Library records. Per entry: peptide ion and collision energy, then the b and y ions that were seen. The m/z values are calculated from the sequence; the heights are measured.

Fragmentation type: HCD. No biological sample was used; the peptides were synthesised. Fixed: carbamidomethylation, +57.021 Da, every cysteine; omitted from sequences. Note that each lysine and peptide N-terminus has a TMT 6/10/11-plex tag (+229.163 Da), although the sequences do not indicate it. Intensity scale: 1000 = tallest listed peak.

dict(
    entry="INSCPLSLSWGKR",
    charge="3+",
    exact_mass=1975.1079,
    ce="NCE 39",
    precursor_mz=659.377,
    mass_to_charge=[175.119,266.692,295.203,343.254,388.242,431.758,457.297,488.301,531.817,544.329,588.359,589.398,636.885,704.360,716.900,760.416,775.478,801.413,817.438,862.510,901.505,914.497,975.594,1001.529,1062.626,1114.613,1175.710,1201.645,1272.763,1519.825],
    rel=[400,10,60,500,130,100,280,50,110,280,20,130,470,1000,150,220,120,40,570,210,290,140,100,150,160,40,40,50,210,20],
    assignment=["y1","y2++","y3++","b1","y4++","y5++","b2","y6++","y7++","b3","y8++","y3","y9++","b4","y10++","y11++","y4","b5","y12++","y5","b12++","b6","y6","b7","y7","b8","y8","b9","y9","y11"]
)

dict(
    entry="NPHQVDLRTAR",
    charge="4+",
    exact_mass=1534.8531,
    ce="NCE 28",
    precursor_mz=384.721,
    mass_to_charge=[175.119,289.666,308.698,344.213,347.204,353.695,366.212,398.223,403.230,415.746,441.266,460.743,479.775,548.305,578.325],
    rel=[20,40,1000,90,20,150,20,20,30,50,40,360,170,20,70],
    assignment=["y1","b3++","y5++","b1","y3","b4++","y6++","y10+++","b5++","y7++","b2","b6++","y8++","y9++","b3"]
)

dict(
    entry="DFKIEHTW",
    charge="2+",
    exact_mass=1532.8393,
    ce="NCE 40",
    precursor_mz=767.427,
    mass_to_charge=[205.097,306.145,345.197,443.204,481.807,492.266,546.329,572.246,614.858,665.382,685.330,849.523,962.608,1042.588,1091.650,1189.657],
    rel=[160,150,620,90,270,200,1000,20,460,100,20,220,80,40,120,40],
    assignment=["y1","y2","b1","y3","b4++","b2","b5++","y4","b6++","b7++","y5","b3","b4","y6","b5","y7"]
)